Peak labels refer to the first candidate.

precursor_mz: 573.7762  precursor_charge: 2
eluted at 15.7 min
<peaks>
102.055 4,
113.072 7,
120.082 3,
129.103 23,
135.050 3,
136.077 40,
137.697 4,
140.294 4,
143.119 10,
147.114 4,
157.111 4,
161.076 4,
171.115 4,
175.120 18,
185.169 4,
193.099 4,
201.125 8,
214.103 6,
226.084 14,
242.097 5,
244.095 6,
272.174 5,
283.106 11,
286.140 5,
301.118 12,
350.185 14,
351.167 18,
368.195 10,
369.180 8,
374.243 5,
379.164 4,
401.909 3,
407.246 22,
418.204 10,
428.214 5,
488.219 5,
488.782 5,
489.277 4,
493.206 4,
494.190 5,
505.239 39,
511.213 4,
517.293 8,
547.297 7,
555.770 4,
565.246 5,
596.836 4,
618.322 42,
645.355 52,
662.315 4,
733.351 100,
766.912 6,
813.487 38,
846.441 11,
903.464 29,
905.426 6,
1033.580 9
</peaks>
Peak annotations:
| m/z | ion |
|---|---|
| 175.12 | y1 +R |
| 418.20 | y3 +QD |
| 505.24 | y4 +S |
| 618.32 | y5 +L |
| 733.35 | y6 +D |
| 846.44 | y7 +I |
| 903.46 | y8 +G |
| 244.10 | b2 +EN |
| 301.12 | b3 +G |
| 157.11 | y1-H2O |
| 488.22 | y4-NH3 |
| 226.08 | b2-H2O |
| 283.11 | b3-H2O |
| 511.21 | b5-H2O |
| 102.06 | a1 |
| 143.12 | GI-CO internal |
| 171.12 | GI internal |
| 201.13 | LS internal |
| 286.14 | GID internal |
First choice: ENGIDLSQDR
Match confidence: 99%
Molecular formula: C45H75N15O20 | Calculated monoisotopic mass: 1145.5313 Da | Mass error: +5.7 ppm | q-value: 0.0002 | From protein: Chaperone protein DnaK (dnaK, A0A4P6HJ80) | Location: 240-249 | Neutral mass: 1145.538 Da | Residues whose order the peaks leave open: E1-N2, Q8-D9

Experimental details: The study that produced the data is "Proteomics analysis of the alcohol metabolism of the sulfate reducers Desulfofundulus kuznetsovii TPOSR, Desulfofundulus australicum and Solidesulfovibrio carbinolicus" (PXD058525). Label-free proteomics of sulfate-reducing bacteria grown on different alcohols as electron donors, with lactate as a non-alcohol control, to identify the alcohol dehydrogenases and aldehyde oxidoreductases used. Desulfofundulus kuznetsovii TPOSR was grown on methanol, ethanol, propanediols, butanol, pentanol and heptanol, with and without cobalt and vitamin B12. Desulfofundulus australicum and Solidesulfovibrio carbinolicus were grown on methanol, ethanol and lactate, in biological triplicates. Experimental condition: material: cells; genotype: wild type; treatment: electron donor: ethanol; dose: 20 mM; medium: sulfate basal medium with cobalt and vitamin B12; time: mid-exponential phase. The protease used was trypsin. Acquisition: HCD on Orbitrap Exploris 480.